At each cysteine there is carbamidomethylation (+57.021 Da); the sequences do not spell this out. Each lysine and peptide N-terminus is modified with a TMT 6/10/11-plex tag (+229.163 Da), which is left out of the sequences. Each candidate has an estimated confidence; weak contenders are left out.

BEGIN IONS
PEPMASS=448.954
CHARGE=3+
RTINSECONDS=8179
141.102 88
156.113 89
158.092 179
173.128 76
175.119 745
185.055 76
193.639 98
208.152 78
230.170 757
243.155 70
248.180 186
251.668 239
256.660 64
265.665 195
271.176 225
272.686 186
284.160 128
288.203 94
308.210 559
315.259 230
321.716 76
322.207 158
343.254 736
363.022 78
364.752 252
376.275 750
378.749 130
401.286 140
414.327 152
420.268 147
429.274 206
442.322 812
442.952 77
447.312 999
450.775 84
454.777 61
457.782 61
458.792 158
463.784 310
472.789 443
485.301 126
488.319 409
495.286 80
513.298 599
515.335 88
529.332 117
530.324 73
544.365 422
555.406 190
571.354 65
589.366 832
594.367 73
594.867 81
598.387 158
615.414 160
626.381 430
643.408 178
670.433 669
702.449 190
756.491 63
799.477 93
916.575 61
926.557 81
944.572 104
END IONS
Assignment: RGSLITSLLR
ID confidence: 99%
PTMs: only the fixed ones; Calculated monoisotopic mass: 1343.8452 Da; Share of listed intensity explained: 47%
Explained peaks: 589.37: y5, 230.17: intact tag, 175.12: y1, 513.30: b3-17, 472.79: b7^2, 626.38: b4-17, 488.32: y4, 463.78: b7-18^2, 271.18: y2-17, 429.27: b6^2, 265.67: b3^2, 702.45: y6, 158.09: y1-17, 643.41: b4, 615.41: a4, 322.21: b4^2, 420.27: b6-18^2, 401.29: y3, 378.75: b5^2, 529.33: b8^2, 944.57: b7, 193.64: b1^2, 288.20: y2, 926.56: b7-18, 442.95: prec-18^3, 530.32: b3, 571.35: y5-18, 256.66: b3-18^2, 756.49: b5, 916.58: a7

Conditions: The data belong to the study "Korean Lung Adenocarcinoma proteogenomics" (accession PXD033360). Sampled organism(s): Homo sapiens. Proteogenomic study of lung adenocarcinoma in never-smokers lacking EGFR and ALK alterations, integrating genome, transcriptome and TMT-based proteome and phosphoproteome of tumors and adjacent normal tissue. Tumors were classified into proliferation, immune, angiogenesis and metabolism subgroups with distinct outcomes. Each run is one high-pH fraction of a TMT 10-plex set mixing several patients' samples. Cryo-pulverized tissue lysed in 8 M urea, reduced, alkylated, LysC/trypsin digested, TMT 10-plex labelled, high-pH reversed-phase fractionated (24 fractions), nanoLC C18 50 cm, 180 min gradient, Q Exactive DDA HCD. Sample conditions: material: lung tissue; clinical group: never-smoker lung adenocarcinoma without EGFR or ALK alteration; extract: tryptic peptides, high-pH reversed-phase fraction, global proteome; fraction: 21. Enzymatic digestion was performed using trypsin. Run on Q Exactive, fragmented with HCD.